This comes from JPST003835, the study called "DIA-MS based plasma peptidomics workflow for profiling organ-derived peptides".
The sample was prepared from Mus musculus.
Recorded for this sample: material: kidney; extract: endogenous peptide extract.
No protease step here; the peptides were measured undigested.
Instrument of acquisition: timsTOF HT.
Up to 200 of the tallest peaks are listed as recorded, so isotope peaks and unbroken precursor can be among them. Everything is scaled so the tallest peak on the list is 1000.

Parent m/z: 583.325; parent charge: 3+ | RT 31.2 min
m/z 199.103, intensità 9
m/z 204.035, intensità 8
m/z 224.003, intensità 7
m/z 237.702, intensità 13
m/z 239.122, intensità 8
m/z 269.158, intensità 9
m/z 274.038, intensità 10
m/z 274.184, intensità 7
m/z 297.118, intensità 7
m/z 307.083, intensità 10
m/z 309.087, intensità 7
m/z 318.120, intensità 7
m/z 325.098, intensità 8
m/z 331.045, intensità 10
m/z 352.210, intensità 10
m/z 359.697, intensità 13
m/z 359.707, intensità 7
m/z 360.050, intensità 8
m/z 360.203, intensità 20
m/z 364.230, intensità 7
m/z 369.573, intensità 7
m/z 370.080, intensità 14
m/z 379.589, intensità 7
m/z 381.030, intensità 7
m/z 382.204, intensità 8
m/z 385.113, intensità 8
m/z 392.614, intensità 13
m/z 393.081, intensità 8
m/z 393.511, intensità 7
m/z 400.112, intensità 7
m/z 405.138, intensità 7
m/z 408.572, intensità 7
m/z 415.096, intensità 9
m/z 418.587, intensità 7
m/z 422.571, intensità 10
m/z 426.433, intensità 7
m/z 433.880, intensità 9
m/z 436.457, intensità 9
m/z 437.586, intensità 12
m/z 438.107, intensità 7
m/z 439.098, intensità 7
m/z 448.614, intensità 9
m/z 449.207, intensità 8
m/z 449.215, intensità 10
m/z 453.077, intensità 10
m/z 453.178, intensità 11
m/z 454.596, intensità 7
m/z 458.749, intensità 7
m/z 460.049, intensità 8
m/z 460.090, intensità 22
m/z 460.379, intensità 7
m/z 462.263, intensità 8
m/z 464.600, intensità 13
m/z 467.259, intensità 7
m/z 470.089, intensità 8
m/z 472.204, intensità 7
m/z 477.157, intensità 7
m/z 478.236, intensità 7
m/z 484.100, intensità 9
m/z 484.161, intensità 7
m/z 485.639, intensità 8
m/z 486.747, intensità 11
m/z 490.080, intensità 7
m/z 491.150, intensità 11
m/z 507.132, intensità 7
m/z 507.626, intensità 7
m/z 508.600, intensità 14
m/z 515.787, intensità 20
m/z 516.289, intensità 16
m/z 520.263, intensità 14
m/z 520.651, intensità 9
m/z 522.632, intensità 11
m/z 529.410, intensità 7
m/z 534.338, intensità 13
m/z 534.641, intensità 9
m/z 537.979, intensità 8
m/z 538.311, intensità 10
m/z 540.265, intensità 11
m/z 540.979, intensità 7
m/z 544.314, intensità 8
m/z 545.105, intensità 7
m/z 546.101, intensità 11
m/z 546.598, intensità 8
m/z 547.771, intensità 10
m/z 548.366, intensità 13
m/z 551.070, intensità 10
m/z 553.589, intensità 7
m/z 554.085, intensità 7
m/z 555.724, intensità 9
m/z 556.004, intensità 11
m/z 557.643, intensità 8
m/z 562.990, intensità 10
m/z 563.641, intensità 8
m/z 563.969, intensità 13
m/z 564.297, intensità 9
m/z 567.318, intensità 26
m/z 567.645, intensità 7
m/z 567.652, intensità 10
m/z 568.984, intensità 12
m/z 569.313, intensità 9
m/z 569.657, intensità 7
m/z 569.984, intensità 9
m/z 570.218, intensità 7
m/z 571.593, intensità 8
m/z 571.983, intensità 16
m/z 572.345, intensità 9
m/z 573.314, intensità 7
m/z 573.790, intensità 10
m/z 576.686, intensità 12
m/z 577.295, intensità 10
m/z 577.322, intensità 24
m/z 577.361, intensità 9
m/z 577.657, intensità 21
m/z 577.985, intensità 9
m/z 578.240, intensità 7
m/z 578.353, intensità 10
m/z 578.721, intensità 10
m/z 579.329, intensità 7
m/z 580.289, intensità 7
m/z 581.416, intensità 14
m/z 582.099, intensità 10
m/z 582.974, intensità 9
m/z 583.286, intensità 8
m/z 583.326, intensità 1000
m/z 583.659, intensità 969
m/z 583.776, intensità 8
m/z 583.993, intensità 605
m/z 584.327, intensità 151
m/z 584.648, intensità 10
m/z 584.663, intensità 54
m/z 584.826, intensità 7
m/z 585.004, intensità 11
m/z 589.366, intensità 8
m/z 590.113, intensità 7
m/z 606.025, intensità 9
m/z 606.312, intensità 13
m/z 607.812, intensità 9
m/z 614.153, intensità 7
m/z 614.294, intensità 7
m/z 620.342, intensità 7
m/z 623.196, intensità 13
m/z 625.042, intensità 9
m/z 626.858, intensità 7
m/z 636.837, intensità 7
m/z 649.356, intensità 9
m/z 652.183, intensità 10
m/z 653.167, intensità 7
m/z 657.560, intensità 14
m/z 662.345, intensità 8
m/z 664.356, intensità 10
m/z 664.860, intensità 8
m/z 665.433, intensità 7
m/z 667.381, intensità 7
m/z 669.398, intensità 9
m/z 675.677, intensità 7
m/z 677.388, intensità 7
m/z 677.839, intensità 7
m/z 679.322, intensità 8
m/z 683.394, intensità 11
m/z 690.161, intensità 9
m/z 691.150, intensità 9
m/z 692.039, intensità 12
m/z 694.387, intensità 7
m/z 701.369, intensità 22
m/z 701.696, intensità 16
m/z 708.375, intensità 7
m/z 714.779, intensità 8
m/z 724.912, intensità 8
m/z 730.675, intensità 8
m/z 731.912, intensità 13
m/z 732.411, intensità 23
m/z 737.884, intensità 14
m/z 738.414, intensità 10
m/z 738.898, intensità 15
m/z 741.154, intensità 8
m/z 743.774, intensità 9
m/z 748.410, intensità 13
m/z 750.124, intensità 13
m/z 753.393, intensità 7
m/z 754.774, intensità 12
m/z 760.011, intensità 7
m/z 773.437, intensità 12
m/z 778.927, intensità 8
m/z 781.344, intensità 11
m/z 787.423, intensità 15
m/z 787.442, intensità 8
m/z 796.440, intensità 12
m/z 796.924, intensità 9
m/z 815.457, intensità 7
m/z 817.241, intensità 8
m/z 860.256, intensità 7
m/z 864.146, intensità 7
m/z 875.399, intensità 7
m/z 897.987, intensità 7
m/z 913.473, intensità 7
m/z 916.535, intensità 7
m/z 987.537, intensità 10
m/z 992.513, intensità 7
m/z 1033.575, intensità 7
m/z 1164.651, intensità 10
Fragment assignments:
| m/z | ion |
|---|---|
| 274.184 | y2 |
| 534.338 | y4 |
| 467.259 | y8 2+ |
| 515.787 | y9 2+ |
| 731.912 | y12 2+ |
| 449.215 | b3 |
| 359.697 | b5 2+ |
| 815.457 | b6 |
| 607.812 | b10 2+ |
| 664.356 | b11 2+ |
| 737.884 | b12 2+ |
| 787.423 | b13 2+ |
| 458.749 | y8-NH3 2+ |
| 701.369 | b5-NH3 |
| 778.927 | b13-NH3 2+ |
| 577.322 | prec-H2O 3+ |
| 583.326 | prec 3+ |
| 516.289 | y9 2+ M+1 |
| 577.657 | prec-H2O 3+ M+1 |
| 583.659 | prec 3+ M+1 |
| 583.993 | prec 3+ M+2 |
| 584.327 | prec 3+ M+3 |
| 664.860 | b11 2+ M+1 |
| 732.411 | y12 2+ M+1 |
Best candidate: (ac)-SRYLRPPNTSLFVR
Reliability: 98%
Alternative assignments: n/a
Chemical formula: C79H126N24O21; Cleavages seen: 8 of 13; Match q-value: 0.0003; Order not fixed by the main ion series: S1-R2, L4-R5, P7-S10